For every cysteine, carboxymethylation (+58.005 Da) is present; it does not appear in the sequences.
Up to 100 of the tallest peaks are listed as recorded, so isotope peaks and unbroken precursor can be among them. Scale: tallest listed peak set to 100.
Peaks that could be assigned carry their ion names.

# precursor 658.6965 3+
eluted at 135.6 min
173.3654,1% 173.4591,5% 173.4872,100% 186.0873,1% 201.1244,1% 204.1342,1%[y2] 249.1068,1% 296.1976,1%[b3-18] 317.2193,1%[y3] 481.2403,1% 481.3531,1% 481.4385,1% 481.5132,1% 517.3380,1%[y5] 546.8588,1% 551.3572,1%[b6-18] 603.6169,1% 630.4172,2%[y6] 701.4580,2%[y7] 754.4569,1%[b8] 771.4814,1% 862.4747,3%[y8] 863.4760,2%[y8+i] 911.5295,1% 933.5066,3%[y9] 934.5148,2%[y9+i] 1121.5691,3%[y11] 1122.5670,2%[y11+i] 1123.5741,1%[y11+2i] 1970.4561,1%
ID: ITVVGVGQVGMACAISILGK
Chance of being right: 90%
PTMs: only the fixed ones | Formula: C86H152N22O26S2 | Calculated mass: 1973.0690 Da | Matched intensity: 18% | Backbone bonds with an ion: 9 of 19 | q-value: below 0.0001 | Measured neutral mass: 1973.068 Da

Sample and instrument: Derived from Sus scrofa. Recorded for this sample: material: vocal fold; treatment: native (not decellularized). Enzyme: trypsin. MS used: Orbitrap Fusion.